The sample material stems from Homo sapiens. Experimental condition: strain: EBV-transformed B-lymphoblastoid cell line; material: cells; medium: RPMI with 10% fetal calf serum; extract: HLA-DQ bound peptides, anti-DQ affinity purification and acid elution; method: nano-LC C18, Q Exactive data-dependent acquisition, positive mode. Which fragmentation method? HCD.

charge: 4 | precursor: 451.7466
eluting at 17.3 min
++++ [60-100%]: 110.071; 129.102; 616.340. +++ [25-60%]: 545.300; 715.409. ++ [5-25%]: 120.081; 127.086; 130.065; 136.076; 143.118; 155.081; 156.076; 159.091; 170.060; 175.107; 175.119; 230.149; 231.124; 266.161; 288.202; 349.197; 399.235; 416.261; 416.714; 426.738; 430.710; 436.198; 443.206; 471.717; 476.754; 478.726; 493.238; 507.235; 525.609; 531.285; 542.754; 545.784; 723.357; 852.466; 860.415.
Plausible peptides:
1) TKHKWEAAHVAEQLR	0.98
Molecular formula: C80H126N26O22
Monoisotopic mass: 1802.9540 Da
Precursor error: +1.8 ppm
Matched intensity: 53%
Observed mass: 1802.957 Da
Residues the ladder does not order: T1-K2, H3-A8
Identified fragments:
imm. H 110.071
imm. W 159.091
y1 175.119
b2 230.149
internal KH 266.161
y2 288.202
b3-H2O 349.197
y3-NH3 399.235
y3 416.261
y7++ 426.738
b8++ 476.754
y13+++ 525.609
y4 545.300
y5 616.340
y6 715.409
y7 852.466